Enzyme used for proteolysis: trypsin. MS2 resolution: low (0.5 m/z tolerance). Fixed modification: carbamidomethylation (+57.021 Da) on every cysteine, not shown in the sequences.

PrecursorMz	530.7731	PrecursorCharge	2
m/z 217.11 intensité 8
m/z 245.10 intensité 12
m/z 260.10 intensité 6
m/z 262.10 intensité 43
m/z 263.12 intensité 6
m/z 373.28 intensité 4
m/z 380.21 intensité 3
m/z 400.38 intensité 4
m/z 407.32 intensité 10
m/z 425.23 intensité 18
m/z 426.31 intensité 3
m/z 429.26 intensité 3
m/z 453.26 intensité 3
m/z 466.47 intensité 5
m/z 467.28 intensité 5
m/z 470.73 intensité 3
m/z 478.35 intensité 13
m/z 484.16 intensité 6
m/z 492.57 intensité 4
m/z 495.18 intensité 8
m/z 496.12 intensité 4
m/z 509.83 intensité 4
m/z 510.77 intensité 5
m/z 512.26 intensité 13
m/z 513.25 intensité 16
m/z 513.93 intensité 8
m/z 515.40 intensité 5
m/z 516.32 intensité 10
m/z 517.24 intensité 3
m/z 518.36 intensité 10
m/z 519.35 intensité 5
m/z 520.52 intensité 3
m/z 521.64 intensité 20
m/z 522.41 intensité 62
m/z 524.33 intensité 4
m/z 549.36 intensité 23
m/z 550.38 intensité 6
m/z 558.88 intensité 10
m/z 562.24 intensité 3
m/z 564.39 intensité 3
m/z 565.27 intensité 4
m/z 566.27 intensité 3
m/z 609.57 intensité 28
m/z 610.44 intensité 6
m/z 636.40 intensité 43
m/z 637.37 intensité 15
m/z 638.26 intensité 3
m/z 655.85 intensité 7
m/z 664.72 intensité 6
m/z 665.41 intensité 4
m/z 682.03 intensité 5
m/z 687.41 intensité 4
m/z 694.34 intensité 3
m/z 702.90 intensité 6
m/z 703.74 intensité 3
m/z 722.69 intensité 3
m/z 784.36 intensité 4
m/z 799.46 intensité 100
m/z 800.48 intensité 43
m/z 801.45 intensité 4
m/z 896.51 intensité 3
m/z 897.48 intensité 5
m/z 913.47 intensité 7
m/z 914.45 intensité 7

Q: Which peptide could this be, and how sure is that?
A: FNYSAAFLK
Confidence: confident, 99%

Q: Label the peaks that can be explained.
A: 407.32 [y3 +FLK], 478.35 [y4 +A], 549.36 [y5 +A], 636.40 [y6 +S], 799.46 [y7 +Y], 913.47 [y8 +N], 262.10 [b2 +FN], 425.23 [b3 +Y], 512.26 [b4 +S], 914.45 [b8], 245.10 [b2-NH3], 495.18 [b4-NH3], 565.27 [b5-H2O], 784.36 [b7-NH3], 897.48 [b8-NH3], 521.64 [p-H2O^2+], 426.31 [b3 M+1], 550.38 [y5 M+1], 637.37 [y6 M+1], 800.48 [y7 M+1]

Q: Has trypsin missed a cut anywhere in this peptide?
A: Count: 0.